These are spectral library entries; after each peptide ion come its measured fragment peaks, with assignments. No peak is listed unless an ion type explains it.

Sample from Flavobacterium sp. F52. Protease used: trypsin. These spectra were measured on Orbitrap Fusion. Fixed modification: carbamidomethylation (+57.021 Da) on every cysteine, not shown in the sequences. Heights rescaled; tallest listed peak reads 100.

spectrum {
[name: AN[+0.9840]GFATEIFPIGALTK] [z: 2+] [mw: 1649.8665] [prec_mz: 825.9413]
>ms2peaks
(320.1247,5)[N[+0.9840]GF internal] (361.2486,5)[y3]
(363.1677,13)[a4] (391.1608,20)[b4]
(434.2039,12)[a5] (444.1866,6)[b5-H2O]
(462.1983,13)[b5] (489.3010,15)[y5]
(545.2363,7)[b6-H2O] (563.2424,12)[b6]
(674.2789,11)[b7-H2O] (692.2853,20)[b7]
(699.4351,100)[y7] (787.3567,6)[b8-H2O]
(805.3694,21)[b8] (816.9314,20)[prec-H2O++]
(846.5060,51)[y8] (924.4433,6)[a9]
(952.4352,16)[b9] (959.5950,21)[y9]
(1088.6366,19)[y10] (1189.6775,15)[y11]
}
How sure: very likely